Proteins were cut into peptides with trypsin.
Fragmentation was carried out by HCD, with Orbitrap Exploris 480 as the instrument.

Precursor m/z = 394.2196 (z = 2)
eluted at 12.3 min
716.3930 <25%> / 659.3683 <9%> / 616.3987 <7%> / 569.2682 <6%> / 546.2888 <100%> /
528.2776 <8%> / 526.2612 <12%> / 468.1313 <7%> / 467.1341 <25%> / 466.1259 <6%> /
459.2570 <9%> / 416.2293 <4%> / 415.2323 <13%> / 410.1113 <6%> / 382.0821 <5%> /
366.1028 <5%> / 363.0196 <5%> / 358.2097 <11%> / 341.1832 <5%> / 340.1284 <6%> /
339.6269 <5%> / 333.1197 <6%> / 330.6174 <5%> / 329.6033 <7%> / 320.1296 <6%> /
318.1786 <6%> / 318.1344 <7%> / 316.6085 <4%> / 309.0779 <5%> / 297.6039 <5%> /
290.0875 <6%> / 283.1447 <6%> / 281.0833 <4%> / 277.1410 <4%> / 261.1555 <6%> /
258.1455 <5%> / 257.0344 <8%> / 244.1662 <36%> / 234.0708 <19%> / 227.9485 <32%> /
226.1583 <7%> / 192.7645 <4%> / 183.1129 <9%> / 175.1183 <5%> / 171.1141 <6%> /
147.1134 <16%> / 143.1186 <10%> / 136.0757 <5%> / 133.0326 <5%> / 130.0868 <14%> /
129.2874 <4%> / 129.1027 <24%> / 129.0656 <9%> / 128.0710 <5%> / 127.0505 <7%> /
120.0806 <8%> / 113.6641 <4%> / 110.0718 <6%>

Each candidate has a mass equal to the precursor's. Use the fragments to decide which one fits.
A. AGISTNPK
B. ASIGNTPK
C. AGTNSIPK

Selected: A, AGISTNPK. The counts of b and y ions that match are 8 for A, 4 for B and 5 for C.

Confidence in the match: very strong, 99%
Fragment ions:
  546.29 y5+
  244.17 y2+
  716.39 y7+
  129.10 y1-H2O+
  147.11 y1+
  130.09 y1-NH3+
  526.26 b6-H2O+
  358.21 y3+
  143.12 int GI-CO
  459.26 y4+
  129.07 b2+
  659.37 y6+
  528.28 y5-H2O+
  171.11 int GI
  341.18 y3-NH3+
  258.15 int GIS